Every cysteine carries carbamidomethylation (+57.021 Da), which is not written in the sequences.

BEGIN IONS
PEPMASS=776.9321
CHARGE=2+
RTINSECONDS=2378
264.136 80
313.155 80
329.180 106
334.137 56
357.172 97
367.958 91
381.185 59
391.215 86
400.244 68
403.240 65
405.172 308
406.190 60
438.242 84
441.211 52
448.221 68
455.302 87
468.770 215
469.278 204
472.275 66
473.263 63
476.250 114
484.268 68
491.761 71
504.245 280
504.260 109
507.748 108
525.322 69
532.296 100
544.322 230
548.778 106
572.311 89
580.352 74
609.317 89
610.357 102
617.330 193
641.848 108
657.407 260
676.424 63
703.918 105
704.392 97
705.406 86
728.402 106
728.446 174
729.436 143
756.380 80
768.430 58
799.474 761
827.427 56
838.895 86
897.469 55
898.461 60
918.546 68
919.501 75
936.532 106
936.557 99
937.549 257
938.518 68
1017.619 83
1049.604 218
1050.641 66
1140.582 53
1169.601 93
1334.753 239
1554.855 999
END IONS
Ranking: {"FADAVLHAALAQAVR": "99%"}
Precursor mass error: -1.6 ppm
Bonds covered: 9 of 14
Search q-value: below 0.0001
Source protein: Bifunctional glutamine synthetase adenylyltransferase/adenylyl-removing enzyme (glnE, Q9A4S7)
Taxon: Caulobacter vibrioides
Observed mass: 1551.850 Da
Assignments: 334.137 is b3, 400.244 is y8^2+, 405.172 is b4, 468.770 is y9^2+, 476.250 is a5, 504.245 is b5, 525.322 is y10^2+, 544.322 is y5, 610.357 is y12^2+, 617.330 is b6, 657.407 is y6, 728.446 is y7, 768.430 is precursor-17^2+, 799.474 is y8, 919.501 is y9-17, 936.532 is y9, 1049.604 is y10, 1334.753 is y13

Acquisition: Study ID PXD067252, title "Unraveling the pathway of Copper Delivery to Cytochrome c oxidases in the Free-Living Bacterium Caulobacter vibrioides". Material from Caulobacter vibrioides NA1000 was analysed. Sample conditions: strain: NA1000; material: whole cells. Proteins were digested with trypsin. Measured on timsTOF Pro.